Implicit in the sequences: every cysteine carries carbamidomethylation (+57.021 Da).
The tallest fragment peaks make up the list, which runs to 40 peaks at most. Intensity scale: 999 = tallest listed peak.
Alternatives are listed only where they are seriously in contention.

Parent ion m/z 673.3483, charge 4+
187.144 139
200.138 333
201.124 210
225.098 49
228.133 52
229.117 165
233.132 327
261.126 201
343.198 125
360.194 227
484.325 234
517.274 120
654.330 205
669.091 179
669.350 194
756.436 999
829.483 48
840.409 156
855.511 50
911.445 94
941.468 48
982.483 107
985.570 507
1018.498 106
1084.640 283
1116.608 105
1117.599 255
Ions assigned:
- 517.274: y4
- 654.330: y5
- 840.409: y6
- 911.445: y7
- 982.483: y8
- 941.468: y16 2+
- 225.098: b2
- 669.091: precursor-NH3 4+
First choice: HSLVCVLGNHDLHLLAAWHNVER - 90%
Calculated mass: 2689.3660 Da
Share of listed intensity explained: 17%
Backbone bonds with an ion: 7 of 22
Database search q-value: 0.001
Neutral mass: 2689.364 Da
Residues whose order the peaks leave open: H1-S2, L3-L7, G8-L15, N20-R23

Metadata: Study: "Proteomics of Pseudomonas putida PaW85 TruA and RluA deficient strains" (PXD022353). The sample originates from Pseudomonas putida KT2440. The sample: strain: PaW85 (KT2440 isogenic); material: whole cells; genotype: rluA deletion; medium: M9 glucose + casamino acids; time: mid-log phase. For digestion, trypsin was used. Instrument used: LTQ Orbitrap XL.